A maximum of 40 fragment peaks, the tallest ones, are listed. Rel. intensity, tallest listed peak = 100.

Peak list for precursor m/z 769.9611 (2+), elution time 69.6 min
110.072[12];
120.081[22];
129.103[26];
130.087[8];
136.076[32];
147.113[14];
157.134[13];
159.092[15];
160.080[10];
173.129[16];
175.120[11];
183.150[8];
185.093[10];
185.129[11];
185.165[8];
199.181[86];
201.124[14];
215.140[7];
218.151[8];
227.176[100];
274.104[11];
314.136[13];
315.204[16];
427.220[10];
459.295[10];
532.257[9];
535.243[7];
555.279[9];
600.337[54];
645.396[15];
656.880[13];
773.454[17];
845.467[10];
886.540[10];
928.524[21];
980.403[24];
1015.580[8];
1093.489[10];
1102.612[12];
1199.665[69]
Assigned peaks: 147.11 = y1 +K; 218.15 = y2 +A; 459.30 = y5 +AGL; 645.40 = y7 +SV; 773.45 = y8 +Q; 886.54 = y9 +I; 1015.58 = y10 +E; 1102.61 = y11 +S; 1199.67 = y12 +P; 600.34 = y12++; 656.88 = y13++ +I; 227.18 = b2 +II; 129.10 = y1-H2O; 130.09 = y1-NH3; 201.12 = y2-NH3; 199.18 = a2; 157.13 = internal LA-CO; 185.09 = internal PS; 185.13 = internal LA; 314.14 = internal PSE; 427.22 = internal IPSE; 555.28 = internal PSEIQ
Top hit: IIIPSEIQSVAGLAK
Probability: 99%
Calculated mass: 1537.9079 Da; Mass error: -0.2 ppm; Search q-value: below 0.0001; Neutral mass: 1537.908 Da; Order not fixed by the main ion series: S9-V10, A11-L13

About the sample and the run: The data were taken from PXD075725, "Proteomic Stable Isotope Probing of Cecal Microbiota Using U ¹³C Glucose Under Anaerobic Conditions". The sample: organism: mouse cecal microbiota; treatment: 100% U-13C glucose labelling; medium: deoxygenated M9 medium with 0.3 g/L sodium thioglycolate; setting: anaerobic incubation. Protein cleavage by trypsin. Instrument used: Orbitrap Fusion Lumos. Fragmentation used: HCD.